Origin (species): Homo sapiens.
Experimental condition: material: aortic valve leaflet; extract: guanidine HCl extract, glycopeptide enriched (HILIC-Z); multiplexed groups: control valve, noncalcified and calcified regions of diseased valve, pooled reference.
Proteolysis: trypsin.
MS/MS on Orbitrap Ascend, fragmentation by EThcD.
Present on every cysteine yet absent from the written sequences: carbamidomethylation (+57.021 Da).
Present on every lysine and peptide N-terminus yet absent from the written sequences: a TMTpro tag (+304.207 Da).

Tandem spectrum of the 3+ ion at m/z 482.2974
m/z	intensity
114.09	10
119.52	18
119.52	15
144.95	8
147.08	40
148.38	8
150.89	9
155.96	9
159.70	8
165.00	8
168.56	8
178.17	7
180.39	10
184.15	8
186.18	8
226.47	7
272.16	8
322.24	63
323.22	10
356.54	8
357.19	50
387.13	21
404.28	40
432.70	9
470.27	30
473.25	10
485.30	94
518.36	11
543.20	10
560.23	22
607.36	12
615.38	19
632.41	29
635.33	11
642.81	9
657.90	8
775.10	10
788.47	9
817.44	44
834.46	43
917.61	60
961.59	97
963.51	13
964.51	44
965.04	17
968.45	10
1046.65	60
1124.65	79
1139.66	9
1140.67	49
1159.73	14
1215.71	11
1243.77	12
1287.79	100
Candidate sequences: {"YEKLAGR": "80%"}
Peak identities:
mz,ion
961.59,z6
485.30,c1
1046.65,c3
1159.73,c4
1287.79,c6